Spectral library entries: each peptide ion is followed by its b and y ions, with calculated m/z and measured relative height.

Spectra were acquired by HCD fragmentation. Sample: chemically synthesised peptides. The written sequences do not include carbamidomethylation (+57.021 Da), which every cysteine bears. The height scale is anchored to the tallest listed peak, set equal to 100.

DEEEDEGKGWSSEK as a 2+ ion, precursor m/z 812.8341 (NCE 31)
m/z=147.1128 y=46 ann=y1
m/z=245.0768 y=100 ann=b2
m/z=276.1554 y=28 ann=y2
m/z=363.1874 y=42 ann=y3
m/z=374.1194 y=85 ann=b3
m/z=450.2195 y=70 ann=y4
m/z=503.1620 y=26 ann=b4
m/z=561.7567 y=15 ann=y10(2+)
m/z=626.2780 y=58 ann=y11(2+)
m/z=636.2988 y=24 ann=y5
m/z=690.7993 y=99 ann=y12(2+)
m/z=693.3203 y=92 ann=y6
m/z=755.3206 y=47 ann=y13(2+)
m/z=821.4152 y=21 ann=y7
m/z=878.4366 y=96 ann=y8
m/z=1007.4792 y=52 ann=y9
m/z=1122.5062 y=67 ann=y10
m/z=1175.4487 y=16 ann=b10
m/z=1251.5488 y=40 ann=y11
m/z=1380.5914 y=30 ann=y12
m/z=1478.5554 y=13 ann=b13

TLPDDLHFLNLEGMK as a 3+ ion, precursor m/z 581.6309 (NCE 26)
m/z=147.1128 y=2 ann=y1
m/z=215.1390 y=16 ann=b2
m/z=278.1533 y=1 ann=y2
m/z=335.1747 y=3 ann=y3
m/z=464.2173 y=1 ann=y4
m/z=476.2520 y=1 ann=y8(2+)
m/z=544.7815 y=2 ann=y9(2+)
m/z=577.3014 y=1 ann=y5
m/z=601.3235 y=3 ann=y10(2+)
m/z=658.8370 y=3 ann=y11(2+)
m/z=691.3444 y=3 ann=y6
m/z=716.3505 y=4 ann=y12(2+)
m/z=764.8768 y=100 ann=y13(2+)
m/z=804.4284 y=4 ann=y7
m/z=821.4189 y=1 ann=y14(2+)
m/z=951.4968 y=6 ann=y8
m/z=1088.5558 y=3 ann=y9
m/z=1201.6398 y=1 ann=y10

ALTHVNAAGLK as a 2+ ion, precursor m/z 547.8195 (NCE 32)
m/z=147.1128 y=81 ann=y1
m/z=185.1284 y=35 ann=b2
m/z=260.1969 y=6 ann=y2
m/z=317.2183 y=18 ann=y3
m/z=388.2554 y=7 ann=y4
m/z=405.2350 y=94 ann=y8(2+)
m/z=423.2350 y=15 ann=b4
m/z=455.7589 y=100 ann=y9(2+)
m/z=459.2926 y=6 ann=y5
m/z=512.3009 y=19 ann=y10(2+)
m/z=522.3035 y=10 ann=b5
m/z=573.3355 y=38 ann=y6
m/z=636.3464 y=11 ann=b6
m/z=672.4039 y=60 ann=y7
m/z=707.3835 y=16 ann=b7
m/z=809.4628 y=28 ann=y8
m/z=835.4421 y=25 ann=b9
m/z=910.5105 y=32 ann=y9
m/z=948.5261 y=10 ann=b10

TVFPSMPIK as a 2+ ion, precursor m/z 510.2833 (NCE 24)
m/z=147.1128 y=2 ann=y1
m/z=201.1234 y=58 ann=b2
m/z=260.1969 y=1 ann=y2
m/z=336.6911 y=11 ann=y6(2+)
m/z=348.1918 y=10 ann=b3
m/z=357.2496 y=7 ann=y3
m/z=410.2253 y=62 ann=y7(2+)
m/z=488.2901 y=1 ann=y4
m/z=575.3221 y=6 ann=y5
m/z=672.3749 y=71 ann=y6
m/z=819.4433 y=100 ann=y7
m/z=918.5117 y=1 ann=y8

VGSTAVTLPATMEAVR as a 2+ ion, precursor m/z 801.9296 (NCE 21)
m/z=175.1190 y=9 ann=y1
m/z=416.2140 y=18 ann=b5
m/z=515.2824 y=18 ann=b6
m/z=723.8847 y=15 ann=y14(2+)
m/z=729.4141 y=13 ann=b8
m/z=777.3923 y=13 ann=y7
m/z=874.4451 y=100 ann=y8
m/z=987.5292 y=18 ann=y9
m/z=1088.5769 y=45 ann=y10
m/z=1187.6453 y=16 ann=y11

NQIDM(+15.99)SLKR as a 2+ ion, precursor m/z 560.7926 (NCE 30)
m/z=175.1190 y=21 ann=y1
m/z=243.1088 y=100 ann=b2
m/z=303.2139 y=8 ann=y2
m/z=325.6863 y=1 ann=y5(2+)
m/z=356.1928 y=19 ann=b3
m/z=383.1998 y=3 ann=y6(2+)
m/z=416.2980 y=4 ann=y3
m/z=439.7419 y=16 ann=y7(2+)
m/z=471.2198 y=5 ann=b4
m/z=503.3300 y=11 ann=y4
m/z=503.7711 y=15 ann=y8(2+)
m/z=618.2552 y=1 ann=b5
m/z=650.3654 y=22 ann=y5
m/z=705.2872 y=1 ann=b6
m/z=765.3923 y=73 ann=y6
m/z=878.4764 y=87 ann=y7

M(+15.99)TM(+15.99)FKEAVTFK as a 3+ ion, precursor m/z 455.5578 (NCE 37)
m/z=147.1128 y=100 ann=y1
m/z=198.1181 y=4 ann=y3(2+)
m/z=247.6523 y=2 ann=y4(2+)
m/z=249.0903 y=12 ann=b2
m/z=294.1812 y=76 ann=y2
m/z=395.2289 y=96 ann=y3
m/z=396.1258 y=4 ann=b3
m/z=411.7396 y=9 ann=y7(2+)
m/z=485.2738 y=7 ann=y8(2+)
m/z=494.2973 y=28 ann=y4
m/z=558.7916 y=9 ann=y9(2+)
m/z=565.3344 y=39 ann=y5
m/z=694.3770 y=45 ann=y6
m/z=822.4720 y=17 ann=y7
m/z=871.3688 y=3 ann=b7
m/z=969.5404 y=9 ann=y8